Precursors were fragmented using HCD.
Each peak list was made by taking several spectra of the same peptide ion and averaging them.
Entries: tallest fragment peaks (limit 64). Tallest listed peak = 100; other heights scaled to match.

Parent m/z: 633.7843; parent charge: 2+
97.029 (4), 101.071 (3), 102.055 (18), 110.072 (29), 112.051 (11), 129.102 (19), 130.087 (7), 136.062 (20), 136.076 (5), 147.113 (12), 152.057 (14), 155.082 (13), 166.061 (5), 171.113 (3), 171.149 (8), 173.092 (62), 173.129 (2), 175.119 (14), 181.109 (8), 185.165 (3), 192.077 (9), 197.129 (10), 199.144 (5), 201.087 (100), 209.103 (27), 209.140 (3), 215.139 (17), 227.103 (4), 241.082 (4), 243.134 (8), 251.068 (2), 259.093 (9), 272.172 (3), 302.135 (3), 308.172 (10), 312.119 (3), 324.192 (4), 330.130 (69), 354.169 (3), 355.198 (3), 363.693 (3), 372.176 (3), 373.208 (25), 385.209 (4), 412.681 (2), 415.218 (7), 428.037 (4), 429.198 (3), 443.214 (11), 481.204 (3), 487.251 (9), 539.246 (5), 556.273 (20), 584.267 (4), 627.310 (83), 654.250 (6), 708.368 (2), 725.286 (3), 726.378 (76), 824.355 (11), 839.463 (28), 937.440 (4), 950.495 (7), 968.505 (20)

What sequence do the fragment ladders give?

Precursor m/z = 633.7843, charge = 2+, neutral mass = 1265.554 Da.

y ions, from the C-terminus, starting at water plus a proton (19.018):
y1 147.113: +128.095 = K
y3 373.208: +226.095 = possibly E + P
y4 487.251: +114.043 = N
y5 654.250: +166.999 = S(+79.97)
y6 725.286: +71.036 = A
y7 824.355: +99.069 = V
y8 937.440: +113.085 = L/I
From the last y ion to the whole peptide (MH+): 329.12 = a gap that this step does not resolve

From the N-terminus, the b series, with one proton (1.007) as its origin:
b2 201.087: +200.080 = possibly A + E, or C + P
b3 330.130: +129.043 = E
b4 443.214: +113.084 = L/I

Result: [200.080]ELVAS[Phospho]N[226.095]K, incomplete where a mass is shown. L stands for leucine or isoleucine, which have the same mass.

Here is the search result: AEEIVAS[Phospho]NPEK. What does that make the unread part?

AE accounts for the 200.080 gap (calc. 200.080).
PE accounts for the 226.095 gap (calc. 226.095).
Calculated mass 1265.554 Da; observed 1265.554 Da.

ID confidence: 0.99
Explained peaks: 102.055: immonium E, 129.102: y1-H2O, 130.087: y1-NH3, 147.113: y1, 171.113: int. VA, 173.092: a2, 201.087: b2, 215.139: int. EI-CO, 227.103: int. PE, 241.082: int. EE-H2O, 243.134: int. EI, 259.093: int. EE, 302.135: a3, 312.119: b3-H2O, 330.130: b3, 354.169: int. EEI-H2O, 355.198: y3-H2O, 363.693: y7-H3PO4²⁺, 372.176: int. EEI, 373.208: y3, 412.681: y7²⁺, 415.218: a4, 443.214: b4, 487.251: y4, 556.273: y5-H3PO4, 627.310: y6-H3PO4, 654.250: y5, 725.286: y6, 726.378: y7-H3PO4, 824.355: y7, 839.463: y8-H3PO4, 937.440: y8, 968.505: y9-H3PO4